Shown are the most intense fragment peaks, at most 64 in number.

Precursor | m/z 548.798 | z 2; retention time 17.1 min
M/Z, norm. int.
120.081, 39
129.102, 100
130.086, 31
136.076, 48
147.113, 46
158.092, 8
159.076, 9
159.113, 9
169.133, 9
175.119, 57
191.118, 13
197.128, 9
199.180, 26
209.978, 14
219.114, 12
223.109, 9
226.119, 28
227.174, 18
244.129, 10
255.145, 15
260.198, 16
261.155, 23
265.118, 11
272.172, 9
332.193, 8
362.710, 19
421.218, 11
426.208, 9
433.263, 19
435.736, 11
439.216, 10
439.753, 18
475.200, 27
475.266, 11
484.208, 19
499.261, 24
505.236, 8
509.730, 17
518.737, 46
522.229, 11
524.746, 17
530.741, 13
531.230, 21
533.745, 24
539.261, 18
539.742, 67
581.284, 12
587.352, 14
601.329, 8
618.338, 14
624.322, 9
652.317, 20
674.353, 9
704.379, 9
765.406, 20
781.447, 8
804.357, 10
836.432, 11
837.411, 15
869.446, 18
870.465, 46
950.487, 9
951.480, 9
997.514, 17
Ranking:
  FAGPHAALANK (prob. 99%)
Molecular formula: C50H77N15O13; Calculated mass: 1095.5825 Da; Intensity explained: 35%; Cleavages seen: 9 of 10; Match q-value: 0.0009; Protein match: Eukaryotic translation initiation factor 2A (EIF2A, Q9BY44); Measured neutral mass: 1095.581 Da; Order taken from the database: G3-P4
Fragment assignments:
147.113 y1
261.155 y2
332.193 y3
587.352 y6
362.710 y7(2+)
439.753 y9(2+)
475.266 y10(2+)
219.114 b2
581.284 b6
652.317 b7
765.406 b8
950.487 b10
129.102 y1-H2O
130.086 y1-NH3
244.129 y2-NH3
191.118 a2
624.322 a7
226.119 internal AGP
120.081 imm(F)

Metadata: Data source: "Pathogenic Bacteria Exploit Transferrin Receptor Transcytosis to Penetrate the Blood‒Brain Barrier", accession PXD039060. The sample under study is from Homo sapiens. Experimental condition: strain: HBMEC (human brain microvascular endothelial cells). The sample was digested using trypsin. Run on Q Exactive HF, fragmented with HCD.